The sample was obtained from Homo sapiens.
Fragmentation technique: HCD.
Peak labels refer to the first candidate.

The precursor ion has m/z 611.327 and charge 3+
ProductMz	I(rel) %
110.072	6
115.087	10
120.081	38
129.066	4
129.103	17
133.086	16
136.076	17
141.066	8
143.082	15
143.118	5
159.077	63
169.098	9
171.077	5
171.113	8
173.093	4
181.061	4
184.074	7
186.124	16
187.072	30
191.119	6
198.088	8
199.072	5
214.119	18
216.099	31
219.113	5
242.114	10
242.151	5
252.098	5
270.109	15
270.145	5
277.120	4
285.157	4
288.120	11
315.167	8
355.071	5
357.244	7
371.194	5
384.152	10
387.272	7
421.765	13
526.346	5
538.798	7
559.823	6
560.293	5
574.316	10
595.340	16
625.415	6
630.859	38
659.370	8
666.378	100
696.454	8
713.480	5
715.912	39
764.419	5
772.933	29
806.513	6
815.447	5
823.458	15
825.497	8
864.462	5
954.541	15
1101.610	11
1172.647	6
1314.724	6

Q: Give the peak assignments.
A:
387.272 → y3 +RVL
713.480 → y6 +AVR
357.244 → y6^2
421.765 → y7^2 +E
559.823 → y9^2 +FE
595.340 → y10^2 +A
630.859 → y11^2 +A
666.378 → y12^2 +A
715.912 → y13^2 +V
772.933 → y14^2 +N
823.458 → y15^2 +T
187.072 → b2 +DA
288.120 → b3 +T
526.346 → y4-NH3
625.415 → y5-NH3
696.454 → y6-NH3
825.497 → y7-NH3
954.541 → y8-NH3
1101.610 → y9-NH3
1172.647 → y10-NH3
1314.724 → y12-NH3
764.419 → y14-NH3^2
270.109 → b3-H2O
384.152 → b4-H2O
159.077 → a2
115.087 → internal-AA-CO
143.082 → internal-AA
143.118 → internal-VA-CO
171.113 → internal-VA
173.093 → internal-AT
186.124 → internal-NV-CO
191.119 → internal-AF-CO
198.088 → internal-TN-H2O
214.119 → internal-NV
216.099 → internal-TN
219.113 → internal-AF
242.151 → internal-VAA
277.120 → internal-FE
285.157 → internal-NVA
315.167 → internal-TNV
120.081 → imm(F)

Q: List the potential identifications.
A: DATNVAAAFEEAVRRVL
Posterior probability: 0.99
Could also be: none